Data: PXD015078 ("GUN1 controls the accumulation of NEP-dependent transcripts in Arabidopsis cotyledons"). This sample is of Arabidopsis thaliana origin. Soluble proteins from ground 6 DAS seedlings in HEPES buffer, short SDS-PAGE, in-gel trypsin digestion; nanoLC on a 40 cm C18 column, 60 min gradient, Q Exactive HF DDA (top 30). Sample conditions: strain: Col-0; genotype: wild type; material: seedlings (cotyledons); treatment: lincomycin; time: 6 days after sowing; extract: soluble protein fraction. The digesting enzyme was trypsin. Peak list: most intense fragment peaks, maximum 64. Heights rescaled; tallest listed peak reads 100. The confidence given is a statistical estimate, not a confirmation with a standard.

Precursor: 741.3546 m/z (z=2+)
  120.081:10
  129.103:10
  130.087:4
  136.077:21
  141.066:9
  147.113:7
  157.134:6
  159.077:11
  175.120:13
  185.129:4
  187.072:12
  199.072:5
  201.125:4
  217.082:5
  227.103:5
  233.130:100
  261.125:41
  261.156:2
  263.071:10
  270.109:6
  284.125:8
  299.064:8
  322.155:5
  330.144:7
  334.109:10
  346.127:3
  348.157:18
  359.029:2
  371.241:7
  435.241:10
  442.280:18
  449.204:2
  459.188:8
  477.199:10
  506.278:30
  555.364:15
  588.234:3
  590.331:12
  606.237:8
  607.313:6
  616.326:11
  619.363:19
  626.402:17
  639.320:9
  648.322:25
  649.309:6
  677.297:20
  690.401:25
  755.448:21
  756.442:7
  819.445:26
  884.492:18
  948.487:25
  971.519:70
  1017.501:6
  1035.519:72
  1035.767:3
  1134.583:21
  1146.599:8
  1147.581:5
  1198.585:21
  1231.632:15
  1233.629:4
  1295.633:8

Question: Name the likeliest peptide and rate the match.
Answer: GEPYSEEAIALM[+15.9949]R
Conf.: confident

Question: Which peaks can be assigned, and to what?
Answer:
  175.120 y1
  322.155 y2
  435.241 y3
  506.278 y4
  619.363 y5
  690.401 y6
  819.445 y7
  948.487 y8
  1035.519 y9
  1198.585 y10
  1295.633 y11
  648.322 y11^2
  187.072 b2
  284.125 b3
  371.241 y3-CH4SO
  442.280 y4-CH4SO
  555.364 y5-CH4SO
  626.402 y6-CH4SO
  755.448 y7-CH4SO
  884.492 y8-CH4SO
  971.519 y9-CH4SO
  1017.501 y9-H2O
  1134.583 y10-CH4SO
  1231.632 y11-CH4SO
  616.326 y11-CH4SO^2
  639.320 y11-H2O^2
  159.077 a2
  330.144 int PYS-H2O
  346.127 int SEE
  348.157 int PYS
  477.199 int EPYS
  136.077 Y immonium

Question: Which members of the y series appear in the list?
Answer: y1, y2, y3, y4, y5, y6, y7, y8, y9, y10 and y11.

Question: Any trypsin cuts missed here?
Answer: None.

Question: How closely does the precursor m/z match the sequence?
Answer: A theoretical m/z of 741.3507 puts the error at +5.3 ppm.

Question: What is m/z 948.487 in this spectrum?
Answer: Peak at m/z 948.487, assigned y8: the last 8 residues (EEAIALMR), charge 1+.